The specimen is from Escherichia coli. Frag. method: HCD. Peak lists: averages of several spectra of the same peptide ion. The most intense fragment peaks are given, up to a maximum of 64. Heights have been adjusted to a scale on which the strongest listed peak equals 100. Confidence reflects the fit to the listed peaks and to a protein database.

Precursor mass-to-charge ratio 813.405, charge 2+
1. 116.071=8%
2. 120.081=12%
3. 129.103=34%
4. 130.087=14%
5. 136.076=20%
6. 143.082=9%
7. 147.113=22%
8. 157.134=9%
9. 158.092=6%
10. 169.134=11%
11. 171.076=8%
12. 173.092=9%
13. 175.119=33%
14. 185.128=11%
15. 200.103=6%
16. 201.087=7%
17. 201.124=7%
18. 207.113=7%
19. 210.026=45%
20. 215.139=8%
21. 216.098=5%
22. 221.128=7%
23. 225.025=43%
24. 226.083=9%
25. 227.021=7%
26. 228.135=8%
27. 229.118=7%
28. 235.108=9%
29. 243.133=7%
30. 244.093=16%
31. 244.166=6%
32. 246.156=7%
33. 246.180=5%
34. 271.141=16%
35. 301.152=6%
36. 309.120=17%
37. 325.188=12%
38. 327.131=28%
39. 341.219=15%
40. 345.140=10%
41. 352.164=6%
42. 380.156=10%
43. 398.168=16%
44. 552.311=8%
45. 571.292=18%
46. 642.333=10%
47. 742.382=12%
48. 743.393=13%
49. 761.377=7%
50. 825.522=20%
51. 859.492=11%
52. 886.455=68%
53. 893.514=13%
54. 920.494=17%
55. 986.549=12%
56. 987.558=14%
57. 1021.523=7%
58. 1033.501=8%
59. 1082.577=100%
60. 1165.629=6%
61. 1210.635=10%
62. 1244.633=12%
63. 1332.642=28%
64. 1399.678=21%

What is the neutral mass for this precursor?
1624.795 Da, which is the difference m/z − 1.00728 multiplied by 2.

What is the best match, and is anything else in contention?
ENTAQPVPFAPNNAR
Estimated probability: 99%

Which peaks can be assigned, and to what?
y1 at 175.119 | y2 at 246.156 | y5 at 571.292 | y6 at 642.333 | y8 at 886.455 | y10 at 1082.577 | y11 at 1210.635 | b2 at 244.093 | b3 at 345.140 | y1-NH3 at 158.092 | b2-H2O at 226.083 | b3-H2O at 327.131 | b4-H2O at 398.168 | a2 at 216.098 | TAQ internal at 301.152 | QPV internal at 325.188 | imm(F) at 120.081

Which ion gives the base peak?
m/z: 1082.577 | Ion: y10 | Description: the last 10 residues (PVPFAPNNAR), charge 1+

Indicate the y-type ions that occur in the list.
y1, y2, y5, y6, y8, y10 and y11.

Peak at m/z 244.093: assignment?
For m/z 244.093, the assignment is b2: the first 2 residues (EN), charge 1+.

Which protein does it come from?
Evolved beta-galactosidase subunit alpha (ebgA, P06864), residues 701 to 715.